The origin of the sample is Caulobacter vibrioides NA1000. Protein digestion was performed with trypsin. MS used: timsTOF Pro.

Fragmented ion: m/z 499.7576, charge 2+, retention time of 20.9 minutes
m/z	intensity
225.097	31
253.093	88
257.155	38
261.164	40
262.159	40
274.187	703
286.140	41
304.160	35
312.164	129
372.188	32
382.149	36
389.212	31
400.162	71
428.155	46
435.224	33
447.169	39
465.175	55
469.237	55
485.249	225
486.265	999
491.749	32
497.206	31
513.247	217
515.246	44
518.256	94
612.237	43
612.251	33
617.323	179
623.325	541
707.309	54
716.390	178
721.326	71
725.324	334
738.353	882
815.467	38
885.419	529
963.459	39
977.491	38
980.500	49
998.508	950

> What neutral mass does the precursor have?
997.501 Da, the result of (m/z minus 1.00728) times 2.

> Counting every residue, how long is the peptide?
Number of residues: 8.

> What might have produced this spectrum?
LFDHPDVR, probability 0.99

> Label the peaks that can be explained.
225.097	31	internal-DH-CO
253.093	88	internal-DH
257.155	38	?
261.164	40	b_2+
262.159	40	?
274.187	703	y_2+
286.140	41	?
304.160	35	?
312.164	129	y_5++
372.188	32	y_3-NH3+
382.149	36	?
389.212	31	y_3+
400.162	71	internal-FDH
428.155	46	?
435.224	33	?
447.169	39	?
465.175	55	internal-DHPD
469.237	55	y_4-NH3+
485.249	225	a_4+
486.265	999	y_4+
491.749	32	?
497.206	31	?
513.247	217	b_4+
515.246	44	?
518.256	94	?
612.237	43	?
612.251	33	?
617.323	179	?
623.325	541	y_5+
707.309	54	b_6-H2O+
716.390	178	?
721.326	71	y_6-NH3+
725.324	334	b_6+
738.353	882	y_6+
815.467	38	?
885.419	529	y_7+
963.459	39	?
977.491	38	?
980.500	49	?
998.508	950	precursor+

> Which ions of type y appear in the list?
y2, y3, y4, y5, y6 and y7.